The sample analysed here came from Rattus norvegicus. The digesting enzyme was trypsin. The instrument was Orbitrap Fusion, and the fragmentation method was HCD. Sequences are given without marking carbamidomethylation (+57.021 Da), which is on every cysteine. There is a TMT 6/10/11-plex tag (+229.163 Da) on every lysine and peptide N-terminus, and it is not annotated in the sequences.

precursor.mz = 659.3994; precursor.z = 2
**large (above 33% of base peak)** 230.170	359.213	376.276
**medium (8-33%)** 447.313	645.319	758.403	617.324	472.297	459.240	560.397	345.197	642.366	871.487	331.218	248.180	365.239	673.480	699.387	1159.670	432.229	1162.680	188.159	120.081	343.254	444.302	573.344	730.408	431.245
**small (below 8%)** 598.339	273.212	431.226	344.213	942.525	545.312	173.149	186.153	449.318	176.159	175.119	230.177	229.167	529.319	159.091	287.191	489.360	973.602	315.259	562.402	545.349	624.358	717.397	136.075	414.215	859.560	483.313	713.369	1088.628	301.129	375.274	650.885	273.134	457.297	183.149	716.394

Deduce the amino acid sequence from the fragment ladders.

The 2+ precursor ion, m/z 659.3994, has neutral mass 1316.784 Da.

The y series is read from the C-terminus and starts from water plus a proton (19.018):
y1 376.276: +357.258 = K(+229.16)
y2 447.313: +71.037 = A
y3 560.397: +113.084 = L/I
y4 673.480: +113.083 = L/I
y5 859.560: +186.080 = W
y6 973.602: +114.042 = N
MH+ exceeds the last y ion by 344.19, corresponding to D with the terminal +229.16

b series, reading in from the N-terminus, initial value a proton (1.007):
b1 345.197: +344.190 = D with the terminal +229.16
b2 459.240: +114.043 = N
b3 645.319: +186.079 = W
b4 758.403: +113.084 = L/I
b5 871.487: +113.084 = L/I
b6 942.525: +71.038 = A
From the end of the b ladder to the whole peptide (MH+, less water): 357.26 = K(+229.16)

Assigned peptide DNWLLAK, theoretical mass 1316.786 Da. Caveat: nothing in these steps tells L from I.

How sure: 99%
Annotated peaks:
immonium W	159.091
whole tag	230.170
b1+	345.197
y1+	376.276
int. NWL	414.215
a2+	431.245
y2+	447.313
b2+	459.240
y3+	560.397
a3+	617.324
b3+	645.319
precursor-NH3++	650.885
y4+	673.480
a4+	730.408
b4+	758.403
y5+	859.560
b5+	871.487
b6+	942.525
y6+	973.602